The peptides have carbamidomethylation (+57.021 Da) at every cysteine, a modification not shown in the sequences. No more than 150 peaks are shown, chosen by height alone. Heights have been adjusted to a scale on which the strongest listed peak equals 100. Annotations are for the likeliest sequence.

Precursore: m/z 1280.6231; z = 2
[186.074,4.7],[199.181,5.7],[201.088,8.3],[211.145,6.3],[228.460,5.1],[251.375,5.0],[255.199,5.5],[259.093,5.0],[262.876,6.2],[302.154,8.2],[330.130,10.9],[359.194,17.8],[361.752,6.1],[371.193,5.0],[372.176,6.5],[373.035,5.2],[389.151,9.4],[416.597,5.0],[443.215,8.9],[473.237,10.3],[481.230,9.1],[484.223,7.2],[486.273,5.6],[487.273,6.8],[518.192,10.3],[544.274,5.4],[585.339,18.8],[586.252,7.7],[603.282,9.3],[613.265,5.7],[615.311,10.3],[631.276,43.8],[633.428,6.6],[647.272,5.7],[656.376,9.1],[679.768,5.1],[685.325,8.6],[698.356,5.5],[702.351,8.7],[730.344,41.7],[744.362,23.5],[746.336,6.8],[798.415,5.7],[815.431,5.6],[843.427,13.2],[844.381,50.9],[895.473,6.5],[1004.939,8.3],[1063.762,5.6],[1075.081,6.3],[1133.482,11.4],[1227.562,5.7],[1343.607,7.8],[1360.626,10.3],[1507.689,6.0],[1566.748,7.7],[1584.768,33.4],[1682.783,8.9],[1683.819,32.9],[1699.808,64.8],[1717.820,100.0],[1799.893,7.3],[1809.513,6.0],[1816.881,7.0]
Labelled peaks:
201.088	internal AE
211.145	internal PL
259.093	internal EE
302.154	b3
330.130	internal AEE
359.194	y3
372.176	internal EEI
389.151	internal GMAE
443.215	internal AEEI
473.237	y4
484.223	b5-H2O
486.273	internal PLFQ
544.274	y5
585.339	internal PLFQV
603.282	a6
613.265	b6-H2O
615.311	y6
631.276	b6
656.376	internal PLFQVA
730.344	y7
744.362	b7
815.431	a8
843.427	b8
844.381	y8
1133.482	y10
1360.626	y12
1507.689	y13
1699.808	y15-H2O
1717.820	y15
1816.881	y16
Proposed peptide: IGMAEEIVPLFQVAW[+31.9898]NDAANPDK, 0.90
Modified residues: dioxidation on W15
Molecular formula: C114H174N28O37S
Calculated monoisotopic mass: 2559.2315 Da
Explained intensity: 66%
Bond coverage: 13 of 22
From protein: Acetyl-CoA carboxylase (ACC1, Q00955)
Location: 1629-1651
Precursor neutral mass: 2559.232 Da

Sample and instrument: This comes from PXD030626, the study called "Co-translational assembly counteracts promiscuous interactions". The biological source of the sample is Saccharomyces cerevisiae. Sample conditions: material: affinity pull-down eluate. Enzyme: trypsin. Instrument = Orbitrap Fusion Lumos. Fragment peaks have been charge-reduced to 1+ wherever their charge could be determined.